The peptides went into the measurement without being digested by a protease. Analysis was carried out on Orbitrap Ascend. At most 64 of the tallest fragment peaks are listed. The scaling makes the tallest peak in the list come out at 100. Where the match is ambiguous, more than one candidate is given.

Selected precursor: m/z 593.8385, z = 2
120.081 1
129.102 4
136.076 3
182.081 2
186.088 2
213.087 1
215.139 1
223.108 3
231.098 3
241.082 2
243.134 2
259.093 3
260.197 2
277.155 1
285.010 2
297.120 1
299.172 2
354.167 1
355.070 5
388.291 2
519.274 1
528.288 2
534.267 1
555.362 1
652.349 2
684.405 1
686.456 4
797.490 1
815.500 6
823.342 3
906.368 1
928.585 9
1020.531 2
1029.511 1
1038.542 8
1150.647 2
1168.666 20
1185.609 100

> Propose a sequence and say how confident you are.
{"EELEGQIKKL": 0.99}

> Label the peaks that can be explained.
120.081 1 n/a
129.102 4 n/a
136.076 3 n/a
182.081 2 n/a
186.088 2 n/a
213.087 1 n/a
215.139 1 n/a
223.108 3 n/a
231.098 3 a2
241.082 2 b2-H2O
243.134 2 n/a
259.093 3 b2
260.197 2 y2
277.155 1 n/a
285.010 2 n/a
297.120 1 n/a
299.172 2 internal GQI
354.167 1 b3-H2O
355.070 5 n/a
388.291 2 y3
519.274 1 n/a
528.288 2 b9^2
534.267 1 n/a
555.362 1 n/a
652.349 2 n/a
684.405 1 n/a
686.456 4 y6
797.490 1 y7-H2O
815.500 6 y7
823.342 3 n/a
906.368 1 n/a
928.585 9 y8
1020.531 2 n/a
1029.511 1 n/a
1038.542 8 b9-NH3
1150.647 2 n/a
1168.666 20 n/a
1185.609 100 n/a

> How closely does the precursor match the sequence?
Calc. m/z 593.8375, error +1.6 ppm.

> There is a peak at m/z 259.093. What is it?
The peak at m/z 259.093 comes from b2, that is, the first 2 residues (EE), charge 1+.

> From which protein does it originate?
Early endosome antigen 1 (EEA1, Q15075), residues 726 to 735.